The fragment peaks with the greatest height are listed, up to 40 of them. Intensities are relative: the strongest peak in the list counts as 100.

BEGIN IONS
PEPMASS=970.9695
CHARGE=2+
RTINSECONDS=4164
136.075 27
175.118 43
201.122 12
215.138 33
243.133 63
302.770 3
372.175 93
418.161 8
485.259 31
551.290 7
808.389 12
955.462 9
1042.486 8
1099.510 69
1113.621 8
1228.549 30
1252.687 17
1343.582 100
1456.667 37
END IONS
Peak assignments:
y1: 175.12
a2: 215.14
b2: 243.13
b3: 372.18
b4: 485.26
y5: 551.29
y7: 808.39
y8: 955.46
y9: 1042.49
y10: 1099.51
y11: 1228.55
y12: 1343.58
y13: 1456.67
Assignment: IEELIDEGSFQETGAFR
Certainty: near certain, 99%
Precursor error: +4.2 ppm; Bond coverage: 11 of 16; Order not fixed by the main ion series: I1-E2, Q11-E12, T13-F16

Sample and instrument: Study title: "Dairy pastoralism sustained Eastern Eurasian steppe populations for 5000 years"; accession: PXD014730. Conditions of this sample: organism: Homo sapiens (ancient); material: dental calculus; extract: demineralized, SP3 protein extraction. The peptides result from digestion with trypsin. Mass spectrometer: Q Exactive.